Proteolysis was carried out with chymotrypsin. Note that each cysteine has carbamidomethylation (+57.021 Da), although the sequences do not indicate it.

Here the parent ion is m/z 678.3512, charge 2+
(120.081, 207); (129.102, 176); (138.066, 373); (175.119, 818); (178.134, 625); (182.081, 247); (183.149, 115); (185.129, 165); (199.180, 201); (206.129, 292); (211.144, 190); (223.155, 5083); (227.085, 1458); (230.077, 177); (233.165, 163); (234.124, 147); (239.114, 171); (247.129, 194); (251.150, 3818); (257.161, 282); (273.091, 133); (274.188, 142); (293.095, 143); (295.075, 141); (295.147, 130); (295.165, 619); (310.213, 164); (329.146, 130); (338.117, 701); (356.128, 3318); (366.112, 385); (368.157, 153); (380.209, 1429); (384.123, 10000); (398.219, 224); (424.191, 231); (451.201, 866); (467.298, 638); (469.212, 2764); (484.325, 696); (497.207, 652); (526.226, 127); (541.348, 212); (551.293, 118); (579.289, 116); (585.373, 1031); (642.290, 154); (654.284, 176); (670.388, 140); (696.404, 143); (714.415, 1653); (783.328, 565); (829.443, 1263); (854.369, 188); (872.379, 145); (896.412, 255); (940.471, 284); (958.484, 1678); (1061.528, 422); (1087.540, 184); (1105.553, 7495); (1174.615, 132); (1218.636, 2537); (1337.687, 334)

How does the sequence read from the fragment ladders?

The precursor ion at m/z 678.3512 carries charge 2+, so its neutral mass is 1354.688 Da.

y series, read from the C-terminus, beginning at water plus a proton (19.018):
y1 175.119: +156.101 = R
y2 274.188: +99.069 = V
y4 484.325: +210.137 = possibly L/I + P
y5 585.373: +101.048 = T
y6 714.415: +129.042 = E
y7 829.443: +115.028 = D
y8 958.484: +129.041 = E
y9 1105.553: +147.069 = F
y10 1218.636: +113.083 = L/I
What is left from the last y ion to MH+: 137.06 = H

b-ion series, N-terminus onward, starting at 1.007 (a proton):
b2 251.150: +250.143 = possibly H + L/I
b3 398.219: +147.069 = F
b5 642.290: +244.071 = possibly D + E, or M(+15.99) + P
b7 872.379: +230.089 = possibly E + T, or M + V

From these steps alone: HLFEDET[210.137]VR. Mass does not tell L from I, so L stands for either.

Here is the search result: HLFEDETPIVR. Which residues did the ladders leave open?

PI accounts for the 210.137 gap (calc. 210.137).
Its calculated mass is 1354.688 Da, and the precursor gives 1354.688.

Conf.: 99%
Identified fragments:
m/z 120.081: Imm-F
m/z 175.119: y1+
m/z 183.149: PI-CO internal
m/z 211.144: PI internal
m/z 223.155: a2+
m/z 251.150: b2+
m/z 257.161: y2-NH3+
m/z 274.188: y2+
m/z 310.213: PIV internal
m/z 380.209: b3-H2O+
m/z 398.219: b3+
m/z 467.298: y4-NH3+
m/z 484.325: y4+
m/z 585.373: y5+
m/z 642.290: b5+
m/z 696.404: y6-H2O+
m/z 714.415: y6+
m/z 829.443: y7+
m/z 854.369: b7-H2O+
m/z 872.379: b7+
m/z 940.471: y8-H2O+
m/z 958.484: y8+
m/z 1087.540: y9-H2O+
m/z 1105.553: y9+
m/z 1218.636: y10+